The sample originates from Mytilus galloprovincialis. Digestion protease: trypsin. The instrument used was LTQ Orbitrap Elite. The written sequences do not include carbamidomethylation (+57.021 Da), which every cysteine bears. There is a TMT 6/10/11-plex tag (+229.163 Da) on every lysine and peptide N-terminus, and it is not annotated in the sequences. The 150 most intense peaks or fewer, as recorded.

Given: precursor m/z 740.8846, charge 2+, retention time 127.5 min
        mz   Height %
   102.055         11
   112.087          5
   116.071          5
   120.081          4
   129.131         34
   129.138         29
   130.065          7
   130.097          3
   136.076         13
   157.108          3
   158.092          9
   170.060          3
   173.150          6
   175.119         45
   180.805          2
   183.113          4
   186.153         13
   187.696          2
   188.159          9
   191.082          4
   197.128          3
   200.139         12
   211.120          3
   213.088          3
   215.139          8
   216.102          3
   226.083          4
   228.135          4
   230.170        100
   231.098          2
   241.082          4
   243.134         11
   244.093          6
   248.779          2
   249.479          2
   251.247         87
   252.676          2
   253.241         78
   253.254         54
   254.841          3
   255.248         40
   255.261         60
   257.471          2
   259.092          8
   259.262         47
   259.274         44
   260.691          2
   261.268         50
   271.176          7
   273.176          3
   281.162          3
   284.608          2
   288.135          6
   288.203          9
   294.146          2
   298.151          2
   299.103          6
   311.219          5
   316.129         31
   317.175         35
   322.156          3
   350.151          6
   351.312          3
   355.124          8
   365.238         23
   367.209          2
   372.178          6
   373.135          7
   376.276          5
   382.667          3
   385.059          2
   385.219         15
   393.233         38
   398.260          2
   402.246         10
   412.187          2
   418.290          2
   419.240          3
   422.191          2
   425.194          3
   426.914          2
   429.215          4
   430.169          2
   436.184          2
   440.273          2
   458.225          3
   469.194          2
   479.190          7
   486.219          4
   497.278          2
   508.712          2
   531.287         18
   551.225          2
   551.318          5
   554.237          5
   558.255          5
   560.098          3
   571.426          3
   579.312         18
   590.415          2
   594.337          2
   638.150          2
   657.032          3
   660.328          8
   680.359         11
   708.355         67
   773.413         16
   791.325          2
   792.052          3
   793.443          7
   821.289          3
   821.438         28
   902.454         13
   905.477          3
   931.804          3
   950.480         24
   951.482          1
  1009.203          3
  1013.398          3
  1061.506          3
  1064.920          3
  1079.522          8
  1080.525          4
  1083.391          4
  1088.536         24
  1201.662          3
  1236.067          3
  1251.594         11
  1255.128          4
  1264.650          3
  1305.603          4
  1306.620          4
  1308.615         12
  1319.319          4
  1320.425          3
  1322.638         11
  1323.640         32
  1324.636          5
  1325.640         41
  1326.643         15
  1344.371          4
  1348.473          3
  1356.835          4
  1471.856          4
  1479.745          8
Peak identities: 102.06 -> Imm-E; 112.09 -> Imm-R-NH3; 129.13 -> reporter; 129.14 -> reporter; 136.08 -> Imm-Y; 157.11 -> y1-H2O; 158.09 -> y1-NH3; 175.12 -> y1; 230.17 -> cleaved tag; 271.18 -> y2-NH3; 288.20 -> y2; 322.16 -> y5-NH3++; 355.12 -> int. EEN-H2O; 365.24 -> a1; 372.18 -> int. EIE; 373.14 -> int. EEN; 385.22 -> y3-NH3; 393.23 -> b1; 402.25 -> y3; 429.22 -> int. WEI; 486.22 -> int. IEEN; 531.29 -> y4; 551.32 -> a2; 558.26 -> int. WEIE; 579.31 -> b2; 660.33 -> y5; 680.36 -> a3; 708.36 -> b3; 773.41 -> y6; 793.44 -> a4; 821.44 -> b4; 902.45 -> y7; 950.48 -> b5; 951.48 -> b5 iso1; 1061.51 -> b6-H2O; 1079.52 -> b6; 1080.53 -> b6 iso1; 1088.54 -> y8
Proposed peptides:
1) YWEIEENIR | 0.99
Calculated mass: 1479.7561 Da
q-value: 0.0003
Neutral mass: 1479.755 Da
Residues the ladder does not order: none